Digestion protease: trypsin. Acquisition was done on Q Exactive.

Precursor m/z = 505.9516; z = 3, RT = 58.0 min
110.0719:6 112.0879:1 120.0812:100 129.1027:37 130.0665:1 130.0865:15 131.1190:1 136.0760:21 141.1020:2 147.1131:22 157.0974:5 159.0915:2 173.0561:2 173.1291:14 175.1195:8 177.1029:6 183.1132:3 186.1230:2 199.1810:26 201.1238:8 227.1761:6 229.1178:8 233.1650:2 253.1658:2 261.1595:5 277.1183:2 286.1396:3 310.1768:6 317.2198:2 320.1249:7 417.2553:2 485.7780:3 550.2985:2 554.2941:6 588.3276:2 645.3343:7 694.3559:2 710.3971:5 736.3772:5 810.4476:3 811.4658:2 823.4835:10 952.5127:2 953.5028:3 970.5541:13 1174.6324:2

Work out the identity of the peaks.
- 147.1131: y1 +K
- 310.1768: y2 +Y
- 554.2941: y4 +PF
- 710.3971: y5 +R
- 823.4835: y6 +I
- 970.5541: y7 +F
- 485.7780: y7²⁺
- 1174.6324: y9 +GF
- 645.3343: y10²⁺ +D
- 227.1761: b2 +LL
- 129.1027: y1-H2O
- 130.0865: y1-NH3
- 199.1810: a2
- 173.0561: int. DG
- 201.1238: int. LD-CO
- 229.1178: int. LD
- 233.1650: int. FI-CO
- 261.1595: int. FI
- 286.1396: int. LDG
- 320.1249: int. DGF
- 112.0879: Imm-R-NH3
- 120.0812: Imm-F
- 136.0760: Imm-Y

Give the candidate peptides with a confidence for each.
LLDGFFIRPFYK (near certain, 99%)

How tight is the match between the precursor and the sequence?
The expected m/z is 505.9501, making the error +2.9 ppm.